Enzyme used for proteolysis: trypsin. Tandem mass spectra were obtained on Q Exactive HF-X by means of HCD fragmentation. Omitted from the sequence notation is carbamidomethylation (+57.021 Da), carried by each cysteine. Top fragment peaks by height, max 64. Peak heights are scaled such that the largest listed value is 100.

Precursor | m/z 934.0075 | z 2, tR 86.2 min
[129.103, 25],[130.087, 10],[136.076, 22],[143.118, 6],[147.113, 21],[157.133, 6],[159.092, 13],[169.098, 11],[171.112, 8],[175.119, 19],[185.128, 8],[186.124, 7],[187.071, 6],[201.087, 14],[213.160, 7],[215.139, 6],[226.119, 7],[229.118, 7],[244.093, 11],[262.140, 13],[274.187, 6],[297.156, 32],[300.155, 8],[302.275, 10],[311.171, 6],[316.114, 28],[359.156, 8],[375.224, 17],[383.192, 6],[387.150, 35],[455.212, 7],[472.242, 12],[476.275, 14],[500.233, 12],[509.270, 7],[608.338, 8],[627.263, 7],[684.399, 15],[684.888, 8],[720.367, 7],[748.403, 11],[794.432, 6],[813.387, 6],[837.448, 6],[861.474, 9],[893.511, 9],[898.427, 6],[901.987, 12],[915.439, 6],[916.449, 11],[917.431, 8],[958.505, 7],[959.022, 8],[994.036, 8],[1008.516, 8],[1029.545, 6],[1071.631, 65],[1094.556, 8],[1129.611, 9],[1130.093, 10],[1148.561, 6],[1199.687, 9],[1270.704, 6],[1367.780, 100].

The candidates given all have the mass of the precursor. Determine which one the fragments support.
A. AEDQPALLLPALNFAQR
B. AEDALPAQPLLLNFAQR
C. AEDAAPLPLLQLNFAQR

Answer: B
Match counts for b and y ions: 4 for A, 10 for B and 6 for C.

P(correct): 0.99
Explained peaks:
175.119,y1
748.403,y6
1071.631,y9
1199.687,y10
1367.780,y12
684.399,y12(2+)
201.087,b2
316.114,b3
387.150,b4
500.233,b5
359.156,a4
472.242,a5
297.156,internal PAQ
300.155,internal DAL